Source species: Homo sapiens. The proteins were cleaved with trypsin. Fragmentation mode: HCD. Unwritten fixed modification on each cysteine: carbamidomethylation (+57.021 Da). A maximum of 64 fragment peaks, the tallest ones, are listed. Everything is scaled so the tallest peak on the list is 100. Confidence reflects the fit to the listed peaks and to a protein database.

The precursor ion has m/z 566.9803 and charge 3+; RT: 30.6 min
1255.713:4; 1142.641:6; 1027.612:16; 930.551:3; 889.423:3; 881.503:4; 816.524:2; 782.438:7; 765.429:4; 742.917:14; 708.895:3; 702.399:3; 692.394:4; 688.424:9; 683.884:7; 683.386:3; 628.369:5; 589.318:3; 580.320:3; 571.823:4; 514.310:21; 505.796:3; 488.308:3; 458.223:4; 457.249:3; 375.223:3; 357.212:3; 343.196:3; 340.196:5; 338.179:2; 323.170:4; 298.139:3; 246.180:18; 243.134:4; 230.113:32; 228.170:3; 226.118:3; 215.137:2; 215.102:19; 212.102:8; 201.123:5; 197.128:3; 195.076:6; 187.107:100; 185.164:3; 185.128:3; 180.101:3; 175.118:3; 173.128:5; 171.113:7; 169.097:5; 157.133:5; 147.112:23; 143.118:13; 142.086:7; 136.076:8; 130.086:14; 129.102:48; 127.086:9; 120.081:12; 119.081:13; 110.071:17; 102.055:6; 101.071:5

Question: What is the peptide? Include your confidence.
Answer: DVTQLDPNKSLLEVK
Confidence in the match: confident
Lower-ranked matches: none

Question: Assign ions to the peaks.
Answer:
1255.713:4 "y11"; 1142.641:6 "y10"; 1027.612:16 "y9"; 930.551:3 "y8"; 889.423:3 "?"; 881.503:4 "?"; 816.524:2 "y7"; 782.438:7 "?"; 765.429:4 "?"; 742.917:14 "y13^2"; 708.895:3 "?"; 702.399:3 "?"; 692.394:4 "y12^2"; 688.424:9 "y6"; 683.884:7 "y12-17^2"; 683.386:3 "y12-18^2"; 628.369:5 "y11^2"; 589.318:3 "?"; 580.320:3 "?"; 571.823:4 "y10^2"; 514.310:21 "y9^2"; 505.796:3 "y9-17^2"; 488.308:3 "y4"; 458.223:4 "TQLD internal"; 457.249:3 "?"; 375.223:3 "y3"; 357.212:3 "y3-18"; 343.196:3 "TQL internal"; 340.196:5 "PNK internal"; 338.179:2 "?"; 323.170:4 "?"; 298.139:3 "b3-18"; 246.180:18 "y2"; 243.134:4 "LE internal"; 230.113:32 "TQ internal"; 228.170:3 "y2-18"; 226.118:3 "?"; 215.137:2 "LE-28 internal"; 215.102:19 "b2"; 212.102:8 "PN internal"; 201.123:5 "VT internal"; 197.128:3 "?"; 195.076:6 "?"; 187.107:100 "a2"; 185.164:3 "?"; 185.128:3 "?"; 180.101:3 "?"; 175.118:3 "?"; 173.128:5 "VT-28 internal"; 171.113:7 "?"; 169.097:5 "?"; 157.133:5 "?"; 147.112:23 "y1"; 143.118:13 "?"; 142.086:7 "?"; 136.076:8 "?"; 130.086:14 "y1-17"; 129.102:48 "y1-18"; 127.086:9 "?"; 120.081:12 "?"; 119.081:13 "?"; 110.071:17 "?"; 102.055:6 "imm. E"; 101.071:5 "imm. Q"